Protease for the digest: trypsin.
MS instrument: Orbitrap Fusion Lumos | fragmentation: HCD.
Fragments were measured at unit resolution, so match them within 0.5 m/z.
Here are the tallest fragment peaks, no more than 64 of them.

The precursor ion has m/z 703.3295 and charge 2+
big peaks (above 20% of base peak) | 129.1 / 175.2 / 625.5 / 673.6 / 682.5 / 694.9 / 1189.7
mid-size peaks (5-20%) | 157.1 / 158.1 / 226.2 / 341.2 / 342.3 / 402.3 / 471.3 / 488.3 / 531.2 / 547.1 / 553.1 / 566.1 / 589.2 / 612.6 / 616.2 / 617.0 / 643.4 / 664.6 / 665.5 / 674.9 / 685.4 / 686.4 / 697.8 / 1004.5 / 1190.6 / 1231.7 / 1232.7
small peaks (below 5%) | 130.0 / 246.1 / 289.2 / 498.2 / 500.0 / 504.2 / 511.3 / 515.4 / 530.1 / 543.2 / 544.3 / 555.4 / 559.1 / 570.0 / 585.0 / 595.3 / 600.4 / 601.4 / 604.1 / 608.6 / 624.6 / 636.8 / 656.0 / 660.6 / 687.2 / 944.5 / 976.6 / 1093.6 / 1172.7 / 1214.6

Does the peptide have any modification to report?
No modification to report.

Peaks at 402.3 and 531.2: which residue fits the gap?
Spacing 128.9 -> glutamate (E), residue mass 129.0.

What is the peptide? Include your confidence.
RMAEEEEEARR
How sure: 0.99
Other contenders: -

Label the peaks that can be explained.
129.1	a1
157.1	y1-H2O
175.2	y1
341.2	b3-H2O
402.3	y3
471.3	b4-NH3
488.3	b4
531.2	y4
625.5	y10++
643.4	y5-NH3
1004.5	b8
1214.6	b10-NH3
1231.7	b10
1232.7	b10 M+1

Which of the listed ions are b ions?
b4, b8 and b10.

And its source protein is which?
Kinetoplast-associated protein, putative (Tb08.10K10.440, Q57YV4), residues 747 to 757.

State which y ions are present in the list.
y1, y3, y4 and y10.